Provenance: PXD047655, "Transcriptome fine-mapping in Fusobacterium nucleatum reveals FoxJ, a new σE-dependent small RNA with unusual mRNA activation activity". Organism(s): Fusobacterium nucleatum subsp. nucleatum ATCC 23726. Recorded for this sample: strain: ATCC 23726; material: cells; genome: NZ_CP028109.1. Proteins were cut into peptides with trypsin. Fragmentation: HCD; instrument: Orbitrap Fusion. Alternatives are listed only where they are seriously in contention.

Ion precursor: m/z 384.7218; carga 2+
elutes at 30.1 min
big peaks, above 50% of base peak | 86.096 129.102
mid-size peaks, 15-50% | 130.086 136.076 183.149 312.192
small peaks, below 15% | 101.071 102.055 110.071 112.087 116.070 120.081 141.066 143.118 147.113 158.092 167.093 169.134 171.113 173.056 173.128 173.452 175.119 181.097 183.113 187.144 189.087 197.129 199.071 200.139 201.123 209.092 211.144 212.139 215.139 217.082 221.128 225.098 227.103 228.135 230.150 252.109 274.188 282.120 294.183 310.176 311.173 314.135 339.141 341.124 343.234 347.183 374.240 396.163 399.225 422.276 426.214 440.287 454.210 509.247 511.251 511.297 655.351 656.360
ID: LGSHNLK 0.80
Neutral mass: 767.429 Da
Fragment matches: {"imm. L/I": 86.096, "imm. H": 110.071, "y1-H2O": 129.102, "y1-NH3": 130.086, "a2": 143.118, "y1": 147.113, "b2": 171.113, "a3": 230.150, "internal GSH": 282.120, "internal SHN": 339.141, "y3": 374.240, "internal GSHN": 396.163, "b5": 509.247, "y4": 511.297, "y6": 655.351}